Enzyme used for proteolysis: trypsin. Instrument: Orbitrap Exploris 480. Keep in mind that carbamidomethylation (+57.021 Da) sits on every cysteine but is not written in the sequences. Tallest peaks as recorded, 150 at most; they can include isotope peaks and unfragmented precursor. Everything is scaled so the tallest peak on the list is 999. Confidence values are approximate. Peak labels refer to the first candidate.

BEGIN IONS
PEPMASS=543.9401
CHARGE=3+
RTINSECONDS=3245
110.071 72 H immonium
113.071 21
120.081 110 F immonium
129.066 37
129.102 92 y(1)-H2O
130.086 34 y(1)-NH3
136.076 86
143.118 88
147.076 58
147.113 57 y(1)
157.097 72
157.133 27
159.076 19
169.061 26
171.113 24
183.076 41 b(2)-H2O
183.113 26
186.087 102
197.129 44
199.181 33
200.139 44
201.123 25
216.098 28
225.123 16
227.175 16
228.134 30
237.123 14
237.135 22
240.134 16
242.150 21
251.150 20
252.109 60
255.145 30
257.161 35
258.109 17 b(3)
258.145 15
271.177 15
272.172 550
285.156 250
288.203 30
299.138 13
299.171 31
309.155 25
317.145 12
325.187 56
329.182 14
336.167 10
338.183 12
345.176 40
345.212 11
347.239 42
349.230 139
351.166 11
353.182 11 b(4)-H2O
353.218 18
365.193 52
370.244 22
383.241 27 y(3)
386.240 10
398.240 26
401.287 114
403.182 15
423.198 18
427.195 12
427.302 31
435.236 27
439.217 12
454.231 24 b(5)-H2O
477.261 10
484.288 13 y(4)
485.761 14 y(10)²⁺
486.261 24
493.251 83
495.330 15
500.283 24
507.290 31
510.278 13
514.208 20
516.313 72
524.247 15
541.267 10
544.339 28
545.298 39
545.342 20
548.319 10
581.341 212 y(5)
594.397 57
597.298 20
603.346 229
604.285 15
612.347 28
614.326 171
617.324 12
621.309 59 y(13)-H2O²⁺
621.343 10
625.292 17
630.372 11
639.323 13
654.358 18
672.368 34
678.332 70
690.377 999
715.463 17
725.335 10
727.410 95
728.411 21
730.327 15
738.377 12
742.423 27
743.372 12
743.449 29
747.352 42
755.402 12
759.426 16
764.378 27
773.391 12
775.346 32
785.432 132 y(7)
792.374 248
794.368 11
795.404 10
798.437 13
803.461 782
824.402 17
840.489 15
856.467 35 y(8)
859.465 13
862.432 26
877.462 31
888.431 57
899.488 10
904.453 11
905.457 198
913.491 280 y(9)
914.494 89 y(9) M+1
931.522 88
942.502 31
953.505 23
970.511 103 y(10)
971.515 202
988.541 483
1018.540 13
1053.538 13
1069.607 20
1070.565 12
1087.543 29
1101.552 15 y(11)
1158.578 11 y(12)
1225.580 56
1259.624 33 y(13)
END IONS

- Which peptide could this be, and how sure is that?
  EAGITGMGGAGFPTHVK
Confidence in the match: confident, 99%
Probable co-eluting peptide: VGQLSSDLIR [z=2] - 157.097 [b(2)], 285.156 [b(3)], 288.203 [y(2)], 398.240 [b(4)], 401.287 [y(3)], 516.313 [y(4)], 603.346 [y(5)], 690.377 [y(6)], 803.461 [y(7)], 931.522 [y(8)], 988.541 [y(9)]